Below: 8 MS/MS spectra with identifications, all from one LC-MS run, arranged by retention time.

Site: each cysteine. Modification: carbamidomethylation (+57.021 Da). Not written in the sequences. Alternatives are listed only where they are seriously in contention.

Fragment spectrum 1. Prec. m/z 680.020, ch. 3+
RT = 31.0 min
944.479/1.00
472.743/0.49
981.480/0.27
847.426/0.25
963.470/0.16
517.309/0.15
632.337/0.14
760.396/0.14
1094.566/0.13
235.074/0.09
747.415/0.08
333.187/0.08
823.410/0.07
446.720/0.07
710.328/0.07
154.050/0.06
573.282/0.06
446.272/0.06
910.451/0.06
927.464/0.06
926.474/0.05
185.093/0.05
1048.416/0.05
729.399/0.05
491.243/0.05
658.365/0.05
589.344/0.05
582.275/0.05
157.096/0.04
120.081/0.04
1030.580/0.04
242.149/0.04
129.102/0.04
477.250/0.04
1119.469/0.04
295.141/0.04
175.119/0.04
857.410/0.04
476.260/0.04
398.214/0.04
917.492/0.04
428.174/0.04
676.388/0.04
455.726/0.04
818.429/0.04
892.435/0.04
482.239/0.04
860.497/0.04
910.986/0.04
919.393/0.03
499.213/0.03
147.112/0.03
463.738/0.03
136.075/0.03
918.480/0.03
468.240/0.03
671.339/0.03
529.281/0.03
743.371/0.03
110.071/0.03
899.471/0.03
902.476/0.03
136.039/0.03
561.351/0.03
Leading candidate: SM[Oxidation]PLHQISAIPSQDAISAR
Conf.: almost certain
Could also be: none
Modifications: oxidation on M2 | Intensity explained: 80% | Order not fixed by the main ion series: S1-M2, P3-H5, S17-A18
Assignments: 110.071 (immonium H) | 157.096 (int. PS-28) | 175.119 (y1) | 185.093 (int. PS) | 235.074 (b2) | 242.149 (int. QI) | 333.187 (y3) | 428.174 (int. PSQD) | 446.272 (y4) | 446.720 (b8-18^2) | 455.726 (b8^2) | 463.738 (y9-18^2) | 472.743 (y9^2) | 476.260 (int. PLHQ) | 482.239 (b9-18^2) | 491.243 (b9^2) | 499.213 (int. PSQDA) | 517.309 (y5) | 529.281 (y10^2) | 582.275 (b5) | 589.344 (int. PLHQI) | 632.337 (y6) | 710.328 (b6) | 743.371 (y7-17) | 760.396 (y7) | 823.410 (b7) | 847.426 (y8) | 892.435 (b8-18) | 910.451 (b8) | 917.492 (b9-64) | 918.480 (b9-64 13C) | 926.474 (y9-18) | 927.464 (y9-18 13C) | 944.479 (y9) | 963.470 (b9-18) | 981.480 (b9) | 1030.580 (b10-64) | 1094.566 (b10)

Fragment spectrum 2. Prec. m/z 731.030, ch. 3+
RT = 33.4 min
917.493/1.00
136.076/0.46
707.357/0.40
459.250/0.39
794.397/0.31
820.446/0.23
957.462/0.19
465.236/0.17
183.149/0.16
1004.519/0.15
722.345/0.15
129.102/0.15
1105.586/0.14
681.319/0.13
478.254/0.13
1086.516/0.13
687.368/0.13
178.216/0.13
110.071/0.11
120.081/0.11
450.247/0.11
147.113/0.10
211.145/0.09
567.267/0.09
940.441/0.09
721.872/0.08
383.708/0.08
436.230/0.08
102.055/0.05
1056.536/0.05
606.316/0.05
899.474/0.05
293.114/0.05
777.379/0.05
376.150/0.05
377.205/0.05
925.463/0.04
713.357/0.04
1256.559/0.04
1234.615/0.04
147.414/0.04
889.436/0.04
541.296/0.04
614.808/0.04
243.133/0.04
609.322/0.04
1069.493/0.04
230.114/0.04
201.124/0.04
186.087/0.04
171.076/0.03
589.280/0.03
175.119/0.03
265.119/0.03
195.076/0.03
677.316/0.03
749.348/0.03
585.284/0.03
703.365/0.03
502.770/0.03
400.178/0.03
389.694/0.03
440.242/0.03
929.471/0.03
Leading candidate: ANLHMNLYETSPLTQTTEK
Conf.: almost certain
Could also be: none
Modifications: none | Intensity explained: 78% | Order not fixed by the main ion series: A1-N2, L3-H4, T17-E18
Assignments: 102.055 (immonium E) | 110.071 (immonium H) | 129.102 (y1-18) | 136.076 (immonium Y) | 147.113 (y1) | 183.149 (int. PL-28) | 186.087 (b2) | 211.145 (int. PL) | 230.114 (int. TQ) | 265.119 (int. YE-28) | 293.114 (int. YE) | 377.205 (y3) | 436.230 (b4) | 450.247 (y8-18^2) | 459.250 (y8^2) | 478.254 (y4) | 502.770 (y9^2) | 541.296 (int. PLTQT) | 567.267 (b5) | 585.284 (b10-18^2) | 589.280 (y5-17) | 606.316 (y5) | 677.316 (b12-18^2) | 681.319 (b6) | 707.357 (y6) | 777.379 (b7-17) | 794.397 (b7) | 820.446 (y7) | 899.474 (y8-18) | 917.493 (y8) | 929.471 (a8) | 940.441 (b8-17) | 957.462 (b8) | 1004.519 (y9) | 1069.493 (b9-17) | 1086.516 (b9) | 1105.586 (y10) | 1234.615 (y11) | 1256.559 (b11-18)

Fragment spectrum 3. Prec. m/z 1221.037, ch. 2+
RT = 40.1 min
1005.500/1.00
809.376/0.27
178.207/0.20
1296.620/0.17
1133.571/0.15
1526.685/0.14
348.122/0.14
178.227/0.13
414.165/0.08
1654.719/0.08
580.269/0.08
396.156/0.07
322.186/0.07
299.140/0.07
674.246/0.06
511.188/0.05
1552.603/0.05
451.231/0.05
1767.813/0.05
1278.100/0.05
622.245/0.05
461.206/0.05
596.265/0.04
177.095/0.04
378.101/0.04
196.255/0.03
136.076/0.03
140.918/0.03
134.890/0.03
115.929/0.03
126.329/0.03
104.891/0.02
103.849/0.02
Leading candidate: YYSMEIQDDYQPVTQEEFR
Conf.: almost certain
Could also be: none
Modifications: none | Intensity explained: 77% | Order not fixed by the main ion series: Y1-S3, M4-E5, P12-V13, T14-Q15, F18-R19
Assignments: 136.076 (immonium Y) | 299.140 (a2) | 322.186 (y2) | 348.122 (int. SME) | 396.156 (b3-18) | 414.165 (b3) | 451.231 (y3) | 461.206 (int. SMEI) | 511.188 (int. YSME) | 580.269 (y4) | 674.246 (b5) | 809.376 (y6) | 1005.500 (y8) | 1133.571 (y9) | 1296.620 (y10) | 1526.685 (y12) | 1654.719 (y13) | 1767.813 (y14)

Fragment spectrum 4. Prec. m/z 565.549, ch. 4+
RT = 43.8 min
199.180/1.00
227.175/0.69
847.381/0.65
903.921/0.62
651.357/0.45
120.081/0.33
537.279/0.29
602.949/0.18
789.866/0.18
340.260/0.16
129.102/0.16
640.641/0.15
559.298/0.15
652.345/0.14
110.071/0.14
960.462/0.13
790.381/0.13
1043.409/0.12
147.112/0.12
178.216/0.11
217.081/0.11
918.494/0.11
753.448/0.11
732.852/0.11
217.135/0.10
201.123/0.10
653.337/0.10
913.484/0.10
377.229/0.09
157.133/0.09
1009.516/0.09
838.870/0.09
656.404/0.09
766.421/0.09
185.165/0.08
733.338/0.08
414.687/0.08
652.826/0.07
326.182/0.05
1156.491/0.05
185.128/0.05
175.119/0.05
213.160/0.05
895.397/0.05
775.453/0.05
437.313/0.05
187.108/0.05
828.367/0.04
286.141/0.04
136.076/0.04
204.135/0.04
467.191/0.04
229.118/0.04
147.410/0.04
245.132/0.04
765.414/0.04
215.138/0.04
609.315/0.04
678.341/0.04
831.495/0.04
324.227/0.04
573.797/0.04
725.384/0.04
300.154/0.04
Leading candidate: ILLLIDNCSAHNMLPHLER
Conf.: almost certain
Could also be: none
Modifications: only the fixed ones | Intensity explained: 66% | Order not fixed by the main ion series: N12-L14, P15-E18
Assignments: 110.071 (immonium H) | 175.119 (y1) | 199.180 (a2) | 201.123 (int. ID-28) | 217.135 (int. ML-28) | 227.175 (b2) | 229.118 (int. ID) | 245.132 (int. ML) | 326.182 (y5^2) | 340.260 (b3) | 537.279 (y4-17) | 573.797 (y9^2) | 602.949 (y15^3) | 609.315 (y10^2) | 640.641 (y16^3) | 651.357 (y5) | 652.826 (y11^2) | 653.337 (y11^2 13C) | 678.341 (y17^3) | 732.852 (y12^2) | 789.866 (y13^2) | 790.381 (y13^2 13C) | 838.870 (y14-17^2) | 847.381 (y14^2) | 903.921 (y15^2) | 960.462 (y16^2) | 1009.516 (y8)

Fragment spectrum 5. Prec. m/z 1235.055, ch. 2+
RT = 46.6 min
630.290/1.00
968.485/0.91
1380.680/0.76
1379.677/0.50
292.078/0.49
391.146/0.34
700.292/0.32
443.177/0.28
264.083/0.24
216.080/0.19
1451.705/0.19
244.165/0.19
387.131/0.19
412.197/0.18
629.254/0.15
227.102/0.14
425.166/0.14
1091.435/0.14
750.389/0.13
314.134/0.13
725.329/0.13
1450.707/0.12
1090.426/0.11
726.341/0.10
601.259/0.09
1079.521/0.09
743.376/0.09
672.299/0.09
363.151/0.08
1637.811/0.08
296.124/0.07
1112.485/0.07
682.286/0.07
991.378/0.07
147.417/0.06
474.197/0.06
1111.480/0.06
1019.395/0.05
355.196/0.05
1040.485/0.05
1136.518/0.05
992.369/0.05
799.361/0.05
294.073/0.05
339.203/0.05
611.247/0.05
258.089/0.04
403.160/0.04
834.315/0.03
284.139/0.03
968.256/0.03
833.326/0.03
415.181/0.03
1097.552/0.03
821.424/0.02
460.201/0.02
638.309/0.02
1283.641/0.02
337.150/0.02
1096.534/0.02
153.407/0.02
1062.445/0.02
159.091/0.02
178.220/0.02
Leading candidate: CMVPESEWAPWQPQLPCEPK
Conf.: almost certain
Could also be: none
Modifications: only the fixed ones | Intensity explained: 83% | Order not fixed by the main ion series: C1-M2, P4-W8, P10-W11, P13-Q14, P16-E18, P19-K20
Assignments: 159.091 (immonium W) | 227.102 (int. PE) | 244.165 (y2) | 258.089 (int. PC) | 264.083 (a2) | 284.139 (int. PW) | 292.078 (b2) | 296.124 (int. PES-18) | 314.134 (int. PES) | 339.203 (int. PQL) | 355.196 (y3-18) | 363.151 (a3) | 387.131 (int. PCE) | 391.146 (b3) | 403.160 (int. SEW) | 412.197 (int. PWQ) | 443.177 (int. PESE) | 474.197 (int. SEWA) | 629.254 (int. PESEW) | 630.290 (y5) | 700.292 (int. PESEWA) | 725.329 (int. PQLPCE) | 726.341 (y6-17) | 743.376 (y6) | 750.389 (int. PWQPQL) | 968.485 (y8) | 1019.395 (b8) | 1062.445 (a9) | 1079.521 (y9-17) | 1090.426 (b9) | 1091.435 (b9 13C) | 1096.534 (y9) | 1097.552 (y9 13C) | 1379.677 (y11) | 1380.680 (y11 13C) | 1450.707 (y12) | 1451.705 (y12 13C)

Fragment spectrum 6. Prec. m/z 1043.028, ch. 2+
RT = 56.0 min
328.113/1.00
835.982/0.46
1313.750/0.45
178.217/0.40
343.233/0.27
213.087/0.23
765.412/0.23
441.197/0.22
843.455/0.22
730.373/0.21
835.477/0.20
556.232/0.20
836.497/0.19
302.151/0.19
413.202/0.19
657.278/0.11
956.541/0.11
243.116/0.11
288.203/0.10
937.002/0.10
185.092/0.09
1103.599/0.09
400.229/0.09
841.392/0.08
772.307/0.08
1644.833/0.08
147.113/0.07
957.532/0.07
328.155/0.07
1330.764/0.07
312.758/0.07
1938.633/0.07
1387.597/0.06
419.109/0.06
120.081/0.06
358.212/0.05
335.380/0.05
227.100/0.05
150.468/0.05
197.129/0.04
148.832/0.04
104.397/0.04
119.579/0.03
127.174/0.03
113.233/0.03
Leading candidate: DPDIDTDPLFLLGDSQPVK
Conf.: almost certain
Could also be: none
Modifications: none | Intensity explained: 61% | Order not fixed by the main ion series: D1-P2, P8-L9, G13-Q16, P17-V18
Assignments: 120.081 (immonium F) | 147.113 (y1) | 185.092 (a2) | 197.129 (int. PV) | 213.087 (b2) | 328.113 (b3) | 343.233 (y3) | 358.212 (int. PLF) | 413.202 (a4) | 441.197 (b4) | 556.232 (b5) | 657.278 (b6) | 730.373 (y7) | 765.412 (y14^2) | 772.307 (b7) | 843.455 (y8) | 956.541 (y9) | 957.532 (y9 13C) | 1103.599 (y10) | 1313.750 (y12) | 1644.833 (y15)

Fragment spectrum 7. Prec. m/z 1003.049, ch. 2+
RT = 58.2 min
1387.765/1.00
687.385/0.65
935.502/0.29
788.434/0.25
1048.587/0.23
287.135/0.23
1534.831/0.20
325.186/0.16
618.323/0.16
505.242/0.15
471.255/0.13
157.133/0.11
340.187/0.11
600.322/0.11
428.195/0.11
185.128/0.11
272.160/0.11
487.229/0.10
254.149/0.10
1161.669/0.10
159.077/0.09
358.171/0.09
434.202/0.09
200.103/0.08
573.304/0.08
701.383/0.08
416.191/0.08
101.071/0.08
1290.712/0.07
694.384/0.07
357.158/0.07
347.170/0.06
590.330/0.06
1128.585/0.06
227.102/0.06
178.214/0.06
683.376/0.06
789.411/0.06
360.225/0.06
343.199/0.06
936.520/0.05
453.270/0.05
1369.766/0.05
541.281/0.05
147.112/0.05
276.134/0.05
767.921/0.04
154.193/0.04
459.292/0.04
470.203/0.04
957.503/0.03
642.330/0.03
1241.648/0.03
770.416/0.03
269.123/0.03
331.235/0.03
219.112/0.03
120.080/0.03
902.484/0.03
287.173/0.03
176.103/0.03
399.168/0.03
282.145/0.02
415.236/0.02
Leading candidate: AISAQFPELLFTPMQAIK
Conf.: almost certain
Could also be: none
Modifications: none | Intensity explained: 83% | Order not fixed by the main ion series: A1-I2, A16-I17
Assignments: 101.071 (immonium Q) | 120.080 (immonium F) | 147.112 (y1) | 157.133 (a2) | 159.077 (int. SA) | 185.128 (b2) | 200.103 (int. AQ) | 227.102 (int. PE) | 254.149 (b3-18) | 269.123 (int. SAQ-18) | 272.160 (b3) | 276.134 (int. QF) | 287.135 (int. SAQ) | 325.186 (b4-18) | 331.235 (y3) | 340.187 (int. PEL) | 343.199 (b4) | 347.170 (int. AQF) | 357.158 (int. PMQ) | 428.195 (int. PMQA) | 434.202 (int. SAQF) | 453.270 (int. PELL) | 459.292 (y4) | 471.255 (b5) | 541.281 (int. PMQAI) | 573.304 (y5-17) | 590.330 (y5) | 618.323 (b6) | 687.385 (y6) | 694.384 (y12^2) | 701.383 (int. PELLFT) | 767.921 (y13^2) | 770.416 (y7-18) | 788.434 (y7) | 935.502 (y8) | 936.520 (y8 13C) | 957.503 (b9) | 1048.587 (y9) | 1161.669 (y10) | 1290.712 (y11) | 1369.766 (y12-18) | 1387.765 (y12) | 1534.831 (y13)

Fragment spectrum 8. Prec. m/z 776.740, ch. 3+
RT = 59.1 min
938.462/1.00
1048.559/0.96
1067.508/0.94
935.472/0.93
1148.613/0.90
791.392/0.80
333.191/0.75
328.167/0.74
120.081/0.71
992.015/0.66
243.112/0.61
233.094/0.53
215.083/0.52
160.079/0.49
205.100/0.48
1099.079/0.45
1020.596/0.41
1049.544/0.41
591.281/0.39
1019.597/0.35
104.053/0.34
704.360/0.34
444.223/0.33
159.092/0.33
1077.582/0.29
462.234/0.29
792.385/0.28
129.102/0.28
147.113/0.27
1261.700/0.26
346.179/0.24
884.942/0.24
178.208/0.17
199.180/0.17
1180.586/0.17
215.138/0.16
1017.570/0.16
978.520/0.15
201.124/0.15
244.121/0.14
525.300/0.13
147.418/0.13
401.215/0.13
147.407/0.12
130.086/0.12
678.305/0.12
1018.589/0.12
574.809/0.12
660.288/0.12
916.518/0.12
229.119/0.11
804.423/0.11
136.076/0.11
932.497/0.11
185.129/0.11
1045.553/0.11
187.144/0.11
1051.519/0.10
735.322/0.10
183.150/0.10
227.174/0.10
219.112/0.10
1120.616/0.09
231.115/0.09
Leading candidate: MTLLTFRDVAIEFSLEEWK
Conf.: almost certain
Could also be: none
Modifications: none | Intensity explained: 76% | Order not fixed by the main ion series: F6-V9
Assignments: 104.053 (immonium M) | 120.081 (immonium F) | 129.102 (y1-18) | 130.086 (y1-17) | 147.113 (y1) | 159.092 (immonium W) | 185.129 (int. AI) | 187.144 (int. TL-28) | 199.180 (int. LL-28) | 201.124 (int. SL) | 205.100 (a2) | 215.083 (b2-18) | 215.138 (int. TL) | 227.174 (int. LL) | 233.094 (b2) | 328.167 (b3-18) | 333.191 (y2) | 346.179 (b3) | 444.223 (y3-18) | 462.234 (y3) | 574.809 (b10^2) | 591.281 (y4) | 704.360 (y5) | 791.392 (y6) | 792.385 (y6 13C) | 884.942 (y14^2) | 935.472 (y15^2) | 938.462 (y7) | 992.015 (y16^2) | 1048.559 (y17^2) | 1067.508 (y8) | 1077.582 (b9) | 1099.079 (y18^2) | 1120.616 (a10) | 1148.613 (b10) | 1180.586 (y9) | 1261.700 (b11)

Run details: Experimental condition: run type: standard; material: synthetic tryptic peptide pool. MS2 spectra: HCD, acquired on Orbitrap Fusion ETD. These are synthetic peptides, not a digest.